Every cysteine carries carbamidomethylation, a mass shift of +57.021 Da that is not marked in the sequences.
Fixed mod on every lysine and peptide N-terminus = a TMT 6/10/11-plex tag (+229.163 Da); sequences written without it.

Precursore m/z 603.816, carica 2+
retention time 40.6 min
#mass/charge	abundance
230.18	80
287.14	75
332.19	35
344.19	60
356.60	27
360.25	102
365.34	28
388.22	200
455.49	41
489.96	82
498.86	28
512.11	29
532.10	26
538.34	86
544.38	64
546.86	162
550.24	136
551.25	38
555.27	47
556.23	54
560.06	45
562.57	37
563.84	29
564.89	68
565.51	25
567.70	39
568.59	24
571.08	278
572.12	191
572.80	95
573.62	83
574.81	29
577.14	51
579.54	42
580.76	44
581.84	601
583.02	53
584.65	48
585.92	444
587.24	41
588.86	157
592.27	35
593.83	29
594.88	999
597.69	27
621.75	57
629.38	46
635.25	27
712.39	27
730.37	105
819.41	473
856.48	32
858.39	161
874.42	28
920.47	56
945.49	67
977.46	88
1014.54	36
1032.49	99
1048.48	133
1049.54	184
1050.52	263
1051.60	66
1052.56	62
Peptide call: GTPSGTQSSR 99%
Modified residues: only the fixed ones | Monoisotopic mass: 1205.6203 Da | Source protein: Dual E2 ubiquitin-conjugating enzyme/E3 ubiquitin-protein ligase BIRC6 (Birc6, A0A0G2JZ53) | Stretches of unproven order: P3-S4
Annotation:
287.14	b_1
332.19	y_3-NH3
360.25	a_2
388.22	b_2
544.38	a_4
594.88	precursor-H2O(2+)
629.38	b_5
635.25	y_6
712.39	b_6-H2O
730.37	b_6
819.41	y_8
858.39	b_7
920.47	y_9
945.49	b_8
1014.54	b_9-H2O
1032.49	b_9

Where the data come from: Species of origin: Rattus norvegicus. Conditions of this sample: strain: Han Wistar (RjHan:WI); time: 12 weeks on diet; diet: CDAA and CSAA animals mixed in one TMT plex. Peptides were generated by digestion with trypsin. Run on Orbitrap Fusion Lumos, fragmented with CID. Fragments were measured at unit resolution, so match them within 0.5 m/z.